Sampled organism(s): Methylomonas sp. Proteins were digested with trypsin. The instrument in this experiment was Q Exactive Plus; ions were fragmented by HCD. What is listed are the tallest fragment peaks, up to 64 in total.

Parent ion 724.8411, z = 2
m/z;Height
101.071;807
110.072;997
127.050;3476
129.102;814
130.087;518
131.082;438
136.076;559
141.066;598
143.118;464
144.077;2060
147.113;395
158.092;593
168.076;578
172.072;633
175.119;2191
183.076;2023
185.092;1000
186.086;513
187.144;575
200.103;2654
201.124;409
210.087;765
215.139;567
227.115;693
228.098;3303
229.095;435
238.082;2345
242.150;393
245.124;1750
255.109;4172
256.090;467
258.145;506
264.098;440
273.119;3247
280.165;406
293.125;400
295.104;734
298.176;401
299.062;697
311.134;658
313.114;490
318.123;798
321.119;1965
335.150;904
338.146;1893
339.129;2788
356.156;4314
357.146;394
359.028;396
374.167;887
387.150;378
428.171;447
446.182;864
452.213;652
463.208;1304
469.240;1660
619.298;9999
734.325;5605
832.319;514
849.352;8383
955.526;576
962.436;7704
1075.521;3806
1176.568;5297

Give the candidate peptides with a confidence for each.
[Carbamidomethyl]-NTTLIDDGVQC[Carbamidomethyl]R
Match confidence: 90%

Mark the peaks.
101.07 is imm(Q) | 144.08 is a1 | 158.09 is y1-17 | 172.07 is b1 | 175.12 is y1 | 187.14 is internal-TL-28 | 215.14 is internal-TL | 245.12 is a2 | 255.11 is b2-18 | 256.09 is b2-17 | 273.12 is b2 | 318.12 is y2-17 | 335.15 is y2 | 356.16 is b3-18 | 374.17 is b3 | 387.15 is internal-DDGV | 446.18 is y3-17 | 463.21 is y3 | 469.24 is b4-18 | 619.30 is y5 | 734.33 is y6 | 832.32 is y7-17 | 849.35 is y7 | 962.44 is y8 | 1075.52 is y9 | 1176.57 is y10